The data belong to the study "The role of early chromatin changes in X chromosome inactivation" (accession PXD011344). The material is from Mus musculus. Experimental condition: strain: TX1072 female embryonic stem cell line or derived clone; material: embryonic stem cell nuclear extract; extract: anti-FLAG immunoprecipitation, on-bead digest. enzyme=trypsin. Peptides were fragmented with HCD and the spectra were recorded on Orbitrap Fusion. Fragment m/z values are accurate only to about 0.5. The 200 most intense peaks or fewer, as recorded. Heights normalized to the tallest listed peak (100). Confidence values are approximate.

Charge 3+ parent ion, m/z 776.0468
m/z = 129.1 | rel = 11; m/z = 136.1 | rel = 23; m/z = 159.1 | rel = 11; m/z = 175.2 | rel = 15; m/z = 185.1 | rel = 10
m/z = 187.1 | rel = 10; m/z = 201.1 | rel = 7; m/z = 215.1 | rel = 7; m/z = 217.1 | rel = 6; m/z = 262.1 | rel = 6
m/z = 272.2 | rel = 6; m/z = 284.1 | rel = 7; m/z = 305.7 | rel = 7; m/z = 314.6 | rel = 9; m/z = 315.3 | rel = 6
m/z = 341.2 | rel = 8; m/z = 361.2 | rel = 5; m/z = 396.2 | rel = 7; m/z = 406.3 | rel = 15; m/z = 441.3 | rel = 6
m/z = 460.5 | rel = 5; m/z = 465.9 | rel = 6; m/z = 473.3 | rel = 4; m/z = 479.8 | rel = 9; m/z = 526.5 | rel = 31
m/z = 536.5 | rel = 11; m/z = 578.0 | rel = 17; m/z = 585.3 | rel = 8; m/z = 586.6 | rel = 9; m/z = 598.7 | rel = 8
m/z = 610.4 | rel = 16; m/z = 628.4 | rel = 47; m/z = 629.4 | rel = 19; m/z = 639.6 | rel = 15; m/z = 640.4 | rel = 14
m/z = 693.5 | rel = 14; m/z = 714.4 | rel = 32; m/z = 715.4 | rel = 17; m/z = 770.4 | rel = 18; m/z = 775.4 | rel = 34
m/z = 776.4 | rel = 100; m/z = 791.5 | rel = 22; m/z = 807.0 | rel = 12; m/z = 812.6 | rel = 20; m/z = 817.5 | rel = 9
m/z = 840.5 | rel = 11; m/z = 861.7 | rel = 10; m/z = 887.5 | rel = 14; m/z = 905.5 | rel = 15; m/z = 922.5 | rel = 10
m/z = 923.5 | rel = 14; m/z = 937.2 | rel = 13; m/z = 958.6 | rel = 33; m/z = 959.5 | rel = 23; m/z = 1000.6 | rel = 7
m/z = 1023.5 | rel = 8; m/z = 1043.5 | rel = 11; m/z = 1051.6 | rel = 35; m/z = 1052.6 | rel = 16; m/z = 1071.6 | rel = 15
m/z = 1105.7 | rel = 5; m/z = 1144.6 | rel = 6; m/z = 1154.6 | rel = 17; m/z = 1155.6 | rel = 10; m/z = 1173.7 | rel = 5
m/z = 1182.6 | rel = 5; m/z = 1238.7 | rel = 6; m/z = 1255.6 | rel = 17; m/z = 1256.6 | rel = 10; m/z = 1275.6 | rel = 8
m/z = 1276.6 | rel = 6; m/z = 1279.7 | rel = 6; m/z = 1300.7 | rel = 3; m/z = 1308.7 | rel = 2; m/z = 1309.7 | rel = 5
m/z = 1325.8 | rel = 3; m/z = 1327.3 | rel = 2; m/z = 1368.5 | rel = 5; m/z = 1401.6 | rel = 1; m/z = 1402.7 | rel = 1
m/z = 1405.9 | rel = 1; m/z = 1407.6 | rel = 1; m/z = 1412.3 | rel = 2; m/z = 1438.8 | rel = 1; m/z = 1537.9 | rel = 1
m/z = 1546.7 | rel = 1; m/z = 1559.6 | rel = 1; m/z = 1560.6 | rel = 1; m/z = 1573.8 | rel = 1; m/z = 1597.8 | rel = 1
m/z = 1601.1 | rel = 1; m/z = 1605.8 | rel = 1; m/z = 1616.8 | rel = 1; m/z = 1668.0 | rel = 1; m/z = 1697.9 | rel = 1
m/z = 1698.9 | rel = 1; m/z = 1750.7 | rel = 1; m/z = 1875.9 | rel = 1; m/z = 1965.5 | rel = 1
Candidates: {"ERELGEPFLTCPNFNEFRK": "99%"}
Calculated monoisotopic mass: 2325.1212 Da
Mass error: -1.1 ppm
Backbone bonds with an ion: 9 of 18
Protein match: Paternally-expressed gene 3 protein (Peg3, Q3URU2)
Location: 494-512
Organism: Mus musculus
Precursor neutral mass: 2325.119 Da
Order not shown by the fragments: E1-G5, P12-N13, N15-K19
Peak assignments: y1-H2O = 129.1, b7 2+ = 406.3, b8 2+ = 479.8, y8 2+ = 526.5, b9 2+ = 536.5, y9 2+ = 578.0, b5 = 585.3, y10 2+ = 628.4, y5 = 693.5, b6 = 714.4, b6 13C = 715.4, p-H2O 3+ = 770.4, y13 2+ = 807.0, b14 2+ = 817.5, y6 = 840.5, b8 = 958.6, b8 13C = 959.5, y8 = 1051.6, y8 13C = 1052.6, b9 = 1071.6, y9 = 1154.6, y9 13C = 1155.6, y10 = 1255.6, y10 13C = 1256.6, b11 = 1275.6, b11 13C = 1276.6